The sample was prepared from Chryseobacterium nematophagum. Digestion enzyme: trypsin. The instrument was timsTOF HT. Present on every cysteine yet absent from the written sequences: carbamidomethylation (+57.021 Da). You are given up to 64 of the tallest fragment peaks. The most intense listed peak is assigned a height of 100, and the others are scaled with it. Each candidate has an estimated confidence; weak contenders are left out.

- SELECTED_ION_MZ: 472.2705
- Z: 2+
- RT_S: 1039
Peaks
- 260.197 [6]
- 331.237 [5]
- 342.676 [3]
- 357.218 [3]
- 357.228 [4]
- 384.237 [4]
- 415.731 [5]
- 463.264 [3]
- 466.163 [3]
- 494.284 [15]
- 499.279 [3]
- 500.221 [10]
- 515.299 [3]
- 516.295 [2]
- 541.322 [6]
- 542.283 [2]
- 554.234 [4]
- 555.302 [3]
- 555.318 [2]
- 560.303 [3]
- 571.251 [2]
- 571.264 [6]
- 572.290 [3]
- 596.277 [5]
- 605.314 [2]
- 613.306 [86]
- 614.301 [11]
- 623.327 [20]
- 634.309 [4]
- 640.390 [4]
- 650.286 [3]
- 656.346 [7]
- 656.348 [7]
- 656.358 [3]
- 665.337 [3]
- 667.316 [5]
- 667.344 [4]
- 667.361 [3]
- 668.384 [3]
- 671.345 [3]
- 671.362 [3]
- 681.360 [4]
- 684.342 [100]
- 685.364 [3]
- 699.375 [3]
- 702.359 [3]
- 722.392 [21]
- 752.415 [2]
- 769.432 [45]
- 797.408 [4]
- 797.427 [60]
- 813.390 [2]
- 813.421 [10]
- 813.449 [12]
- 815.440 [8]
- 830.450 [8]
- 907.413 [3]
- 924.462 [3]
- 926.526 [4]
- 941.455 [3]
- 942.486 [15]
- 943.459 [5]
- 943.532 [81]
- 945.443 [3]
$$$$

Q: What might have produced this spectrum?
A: LNRNDALK
Confidence in the match: 0.99

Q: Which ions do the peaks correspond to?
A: {"684.342": "b6", "613.306": "b5", "943.532": "parent", "797.427": "b7", "769.432": "a7", "500.221": "internal NRND", "813.421": "y7-17", "830.450": "y7", "656.348": "a6", "260.197": "y2", "596.277": "b5-17", "331.237": "y3", "667.316": "b6-17", "415.731": "y7(2+)", "384.237": "b3", "342.676": "b6(2+)", "463.264": "parent-18(2+)", "699.375": "y6-17", "560.303": "y5"}